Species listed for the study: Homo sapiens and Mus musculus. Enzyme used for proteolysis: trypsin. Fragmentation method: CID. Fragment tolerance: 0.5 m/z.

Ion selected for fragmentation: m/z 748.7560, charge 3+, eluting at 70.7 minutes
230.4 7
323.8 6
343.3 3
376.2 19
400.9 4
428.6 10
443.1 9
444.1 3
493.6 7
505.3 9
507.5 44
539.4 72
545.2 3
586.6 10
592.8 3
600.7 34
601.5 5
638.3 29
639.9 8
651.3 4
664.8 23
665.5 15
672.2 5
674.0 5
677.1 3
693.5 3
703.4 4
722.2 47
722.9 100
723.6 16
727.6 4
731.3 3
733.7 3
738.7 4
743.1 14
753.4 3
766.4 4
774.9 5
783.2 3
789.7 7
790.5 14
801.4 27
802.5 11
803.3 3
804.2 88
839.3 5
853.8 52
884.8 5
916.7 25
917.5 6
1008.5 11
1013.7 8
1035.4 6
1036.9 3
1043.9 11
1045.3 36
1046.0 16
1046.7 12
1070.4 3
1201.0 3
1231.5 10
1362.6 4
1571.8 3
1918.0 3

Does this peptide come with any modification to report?
Yes, the peptide has a TMT 6/10/11-plex tag on the N-terminus, a TMT 6/10/11-plex tag on K1 and a TMT 6/10/11-plex tag on K12.

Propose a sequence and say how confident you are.
[+229.1629]-K[+229.1629]SPLEWEDYVYK[+229.1629]
Probability correct: 0.99
Also possible: n/a

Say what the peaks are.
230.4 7 ?
323.8 6 ?
343.3 3 ?
376.2 19 y1
400.9 4 ?
428.6 10 ?
443.1 9 b4++
444.1 3 ?
493.6 7 ?
505.3 9 ?
507.5 44 b5++
539.4 72 y2
545.2 3 ?
586.6 10 ?
592.8 3 ?
600.7 34 b6++
601.5 5 ?
638.3 29 y3
639.9 8 ?
651.3 4 ?
664.8 23 b7++
665.5 15 ?
672.2 5 ?
674.0 5 ?
677.1 3 ?
693.5 3 ?
703.4 4 ?
722.2 47 ?
722.9 100 b8++
723.6 16 ?
727.6 4 ?
731.3 3 ?
733.7 3 ?
738.7 4 ?
743.1 14 precursor-H2O+++
753.4 3 b3-H2O
766.4 4 ?
774.9 5 ?
783.2 3 ?
789.7 7 ?
790.5 14 ?
801.4 27 y4
802.5 11 y4 M+1
803.3 3 ?
804.2 88 b9++
839.3 5 ?
853.8 52 b10++
884.8 5 b4
916.7 25 y5
917.5 6 y5 M+1
1008.5 11 ?
1013.7 8 b5
1035.4 6 ?
1036.9 3 ?
1043.9 11 ?
1045.3 36 y6
1046.0 16 ?
1046.7 12 ?
1070.4 3 ?
1201.0 3 ?
1231.5 10 y7
1362.6 4 ?
1571.8 3 ?
1918.0 3 ?

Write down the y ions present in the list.
y1, y2, y3, y4, y5, y6 and y7.

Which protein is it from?
Gem-associated protein 6 (Gemin6, Q9CX53, Mus musculus), residues 7 to 18.